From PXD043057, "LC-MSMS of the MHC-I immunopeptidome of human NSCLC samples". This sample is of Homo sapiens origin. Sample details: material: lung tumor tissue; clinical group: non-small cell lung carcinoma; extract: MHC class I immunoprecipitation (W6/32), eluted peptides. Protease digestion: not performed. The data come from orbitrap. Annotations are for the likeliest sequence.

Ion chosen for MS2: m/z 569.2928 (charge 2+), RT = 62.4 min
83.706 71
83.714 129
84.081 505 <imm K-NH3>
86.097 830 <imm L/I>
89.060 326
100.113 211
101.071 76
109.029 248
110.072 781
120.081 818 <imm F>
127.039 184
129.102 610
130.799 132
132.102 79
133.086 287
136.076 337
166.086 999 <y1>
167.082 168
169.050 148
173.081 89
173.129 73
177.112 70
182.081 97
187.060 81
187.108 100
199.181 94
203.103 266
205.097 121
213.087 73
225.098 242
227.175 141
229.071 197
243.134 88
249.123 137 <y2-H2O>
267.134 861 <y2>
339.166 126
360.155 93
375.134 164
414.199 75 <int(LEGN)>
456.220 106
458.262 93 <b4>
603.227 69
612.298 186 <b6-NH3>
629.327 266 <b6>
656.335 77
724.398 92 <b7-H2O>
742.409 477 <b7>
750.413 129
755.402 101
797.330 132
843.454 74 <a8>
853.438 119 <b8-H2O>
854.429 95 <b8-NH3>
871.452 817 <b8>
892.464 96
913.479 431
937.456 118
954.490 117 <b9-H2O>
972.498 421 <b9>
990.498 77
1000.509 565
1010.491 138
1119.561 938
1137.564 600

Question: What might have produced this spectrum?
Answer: KSLEGNLETF
Chance of being right: 99%

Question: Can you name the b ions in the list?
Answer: b4, b6, b7, b8 and b9.

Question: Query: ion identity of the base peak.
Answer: m/z 166.086: y1, the last residue (F), charge 1+.